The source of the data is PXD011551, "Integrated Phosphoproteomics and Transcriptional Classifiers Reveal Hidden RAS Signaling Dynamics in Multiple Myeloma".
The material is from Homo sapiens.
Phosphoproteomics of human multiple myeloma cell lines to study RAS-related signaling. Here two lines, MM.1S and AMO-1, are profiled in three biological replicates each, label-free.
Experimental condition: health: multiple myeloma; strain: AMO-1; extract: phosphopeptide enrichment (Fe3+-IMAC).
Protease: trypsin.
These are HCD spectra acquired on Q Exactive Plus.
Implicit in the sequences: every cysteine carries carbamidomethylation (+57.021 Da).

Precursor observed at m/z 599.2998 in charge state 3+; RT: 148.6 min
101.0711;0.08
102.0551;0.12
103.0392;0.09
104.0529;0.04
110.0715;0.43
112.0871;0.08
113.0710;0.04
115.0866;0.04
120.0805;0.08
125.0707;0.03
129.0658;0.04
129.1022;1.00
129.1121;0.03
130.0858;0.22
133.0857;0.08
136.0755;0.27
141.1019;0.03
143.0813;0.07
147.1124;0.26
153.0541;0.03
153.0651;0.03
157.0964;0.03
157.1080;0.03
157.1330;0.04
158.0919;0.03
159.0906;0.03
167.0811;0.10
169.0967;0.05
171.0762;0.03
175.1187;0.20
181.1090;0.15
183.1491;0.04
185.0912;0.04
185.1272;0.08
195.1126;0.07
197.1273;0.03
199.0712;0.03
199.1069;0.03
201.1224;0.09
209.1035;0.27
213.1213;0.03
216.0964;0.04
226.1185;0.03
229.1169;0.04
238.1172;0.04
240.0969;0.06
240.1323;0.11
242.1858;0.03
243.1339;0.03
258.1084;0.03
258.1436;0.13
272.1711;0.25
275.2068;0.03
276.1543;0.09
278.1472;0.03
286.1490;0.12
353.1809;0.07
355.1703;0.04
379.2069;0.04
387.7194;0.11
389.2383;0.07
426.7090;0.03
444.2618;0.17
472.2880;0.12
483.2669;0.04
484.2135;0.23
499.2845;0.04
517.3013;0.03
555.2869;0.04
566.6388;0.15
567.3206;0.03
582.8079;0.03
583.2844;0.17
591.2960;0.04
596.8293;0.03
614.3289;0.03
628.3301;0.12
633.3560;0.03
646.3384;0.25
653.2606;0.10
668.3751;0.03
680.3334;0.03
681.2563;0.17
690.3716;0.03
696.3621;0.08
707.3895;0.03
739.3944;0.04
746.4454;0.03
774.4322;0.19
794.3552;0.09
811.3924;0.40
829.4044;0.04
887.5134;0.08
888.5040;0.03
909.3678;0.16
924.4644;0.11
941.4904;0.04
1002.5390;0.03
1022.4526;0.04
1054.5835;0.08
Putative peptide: RES[Phospho]EVLDLKEQLEK - firm
Calculated monoisotopic mass: 1794.8765 Da; Explained intensity: 52%; Protein match: Pericentrin (PCNT, O95613); Residues: 1651-1664; Taxon: Homo sapiens; Neutral mass: 1794.878 Da; Order taken from the database: R1-E2, S3-V5
What each peak is: 129.1022 y1-H2O, 811.3924 b7-H3PO4, 147.1124 y1, 646.3384 y5, 484.2135 b4-H3PO4, 130.0858 y1-NH3, 774.4322 y6, 681.2563 b5, 444.2618 y7²⁺, 583.2844 b5-H3PO4, 909.3678 b7, 566.6388 precursor-H3PO4³⁺, 258.1436 y2-H2O, 102.0551 immonium E, 628.3301 y5-H2O, 286.1490 b2, 387.7194 y6²⁺, 653.2606 a5, 276.1543 y2, 887.5134 y7, 101.0711 immonium Q, 112.0871 immonium R-NH3, 696.3621 b6-H3PO4, 389.2383 y3, 499.2845 y4-H2O, 355.1703 b3-H3PO4, 1022.4526 b8, 379.2069 y6-NH3²⁺, 1002.5390 y8, 129.1121 a1, 517.3013 y4